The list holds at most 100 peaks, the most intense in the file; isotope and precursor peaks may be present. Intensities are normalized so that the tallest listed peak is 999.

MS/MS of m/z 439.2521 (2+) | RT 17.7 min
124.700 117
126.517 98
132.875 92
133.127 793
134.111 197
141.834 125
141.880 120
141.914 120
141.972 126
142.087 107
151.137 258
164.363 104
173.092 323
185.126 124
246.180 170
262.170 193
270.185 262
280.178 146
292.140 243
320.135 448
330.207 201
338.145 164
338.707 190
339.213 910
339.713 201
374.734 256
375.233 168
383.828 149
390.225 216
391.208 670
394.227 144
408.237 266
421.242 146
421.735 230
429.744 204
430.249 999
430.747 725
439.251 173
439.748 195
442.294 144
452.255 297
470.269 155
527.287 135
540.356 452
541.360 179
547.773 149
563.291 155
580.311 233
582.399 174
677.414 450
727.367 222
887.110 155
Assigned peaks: 151.137 [y1 +K(+4.03)], 280.178 [y2 +E], 408.237 [y3 +Q], 540.356 [y4 +K(+4.03)], 677.414 [y5 +H], 339.213 [y5(2+)], 374.734 [y6(2+) +A], 338.145 [b3 +EAH], 470.269 [b4 +K(+4.03)], 727.367 [b6 +QE], 133.127 [y1-18], 134.111 [y1-17], 262.170 [y2-18], 390.225 [y3-18], 391.208 [y3-17], 330.207 [y5-18(2+)], 320.135 [b3-18], 452.255 [b4-18], 580.311 [b5-18], 173.092 [a2], 430.249 [precursor-18(2+)], 439.251 [precursor(2+)], 270.185 [int HK(+4.03)], 527.287 [int HK(+4.03)QE], 339.713 [y5(2+) isotope], 375.233 [y6(2+) isotope], 430.747 [precursor-18(2+) isotope], 541.360 [y4 isotope]
Best hit: EAHK(+4.03)QEK(+4.03)
Confidence: 0.99
Could also be: nothing close
Modifications: a SILAC label on K4 and a SILAC label on K7; Chemical formula: C36H52[2H]8N12O13; Calculated mass: 876.4905 Da; Precursor error: -1.0 ppm; Intensity explained: 73%; Cleavages seen: 6 of 6; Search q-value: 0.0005; Protein: Translation machinery-associated protein 16 (TMA16, Q96EY4); Precursor neutral mass: 876.490 Da

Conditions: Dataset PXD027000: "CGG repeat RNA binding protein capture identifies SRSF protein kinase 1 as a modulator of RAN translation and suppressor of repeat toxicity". Sample from Homo sapiens. The study captures proteins bound to CGG repeat RNA inside cells to find regulators of repeat-associated non-AUG (RAN) translation in FXTAS. HEK293T cells were SILAC-labelled, with light cells expressing a PP7-tagged AUG-nLuc control RNA, medium cells a CGG100 repeat RNA and heavy cells a GGGGCC70 repeat RNA. Tagged RNAs were pulled down via FLAG-tagged PP7 coat protein under basal conditions or after thapsigargin-induced stress, in two independent experiments. Sample details: strain: HEK293T; material: cells; extract: FLAG pull-down of PP7-tagged RNA. Enzymatic digestion was performed using trypsin. Which instrument and fragmentation? Orbitrap Fusion and HCD.